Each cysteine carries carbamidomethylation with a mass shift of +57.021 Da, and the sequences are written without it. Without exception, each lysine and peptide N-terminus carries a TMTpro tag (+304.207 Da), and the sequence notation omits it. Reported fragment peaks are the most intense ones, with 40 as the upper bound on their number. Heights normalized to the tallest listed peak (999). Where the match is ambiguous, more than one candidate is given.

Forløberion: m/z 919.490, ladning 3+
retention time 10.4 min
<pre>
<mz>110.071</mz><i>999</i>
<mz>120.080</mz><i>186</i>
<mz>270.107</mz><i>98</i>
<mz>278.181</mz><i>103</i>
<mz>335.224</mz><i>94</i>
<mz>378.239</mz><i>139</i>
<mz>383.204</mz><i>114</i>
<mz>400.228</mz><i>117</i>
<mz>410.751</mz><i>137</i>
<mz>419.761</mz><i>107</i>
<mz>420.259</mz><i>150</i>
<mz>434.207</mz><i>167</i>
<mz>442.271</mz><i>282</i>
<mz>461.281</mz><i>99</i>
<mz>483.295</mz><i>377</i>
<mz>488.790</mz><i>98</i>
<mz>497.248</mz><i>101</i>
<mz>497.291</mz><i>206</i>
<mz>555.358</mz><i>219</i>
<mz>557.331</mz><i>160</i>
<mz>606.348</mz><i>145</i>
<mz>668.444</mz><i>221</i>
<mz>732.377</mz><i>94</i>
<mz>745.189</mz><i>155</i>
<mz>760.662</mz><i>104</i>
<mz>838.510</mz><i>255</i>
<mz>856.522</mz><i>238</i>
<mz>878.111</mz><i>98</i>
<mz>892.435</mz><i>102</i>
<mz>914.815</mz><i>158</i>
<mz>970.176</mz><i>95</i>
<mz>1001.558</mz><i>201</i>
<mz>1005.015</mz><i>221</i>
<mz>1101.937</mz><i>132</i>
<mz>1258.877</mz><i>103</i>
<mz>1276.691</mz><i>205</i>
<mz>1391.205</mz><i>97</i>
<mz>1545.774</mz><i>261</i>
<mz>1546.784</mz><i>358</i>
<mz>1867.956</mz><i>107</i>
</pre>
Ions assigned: 110.071 [imm. H], 120.080 [imm. F], 270.107 [int(PGD)], 278.181 [b2^2], 378.239 [b4^2], 383.204 [y3-17], 400.228 [y3], 419.761 [b5-18^2], 442.271 [b1], 497.248 [y4-17], 497.291 [b6^2], 555.358 [b2], 606.348 [b8^2], 668.444 [b3], 838.510 [b5-18], 856.522 [b5], 1001.558 [y9], 1276.691 [y11], 1545.774 [y14], 1546.784 [y14 isotope]
Peptide call: HLISTHFAPGDFQGFALVNPQR, good, 90%
Cleavages seen: 10 of 21 | Species: Homo sapiens

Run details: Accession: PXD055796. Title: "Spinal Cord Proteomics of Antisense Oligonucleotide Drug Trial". Organism(s): Homo sapiens. Protein digestion was performed with trypsin. Fragmentation by HCD; spectra measured on Orbitrap Astral.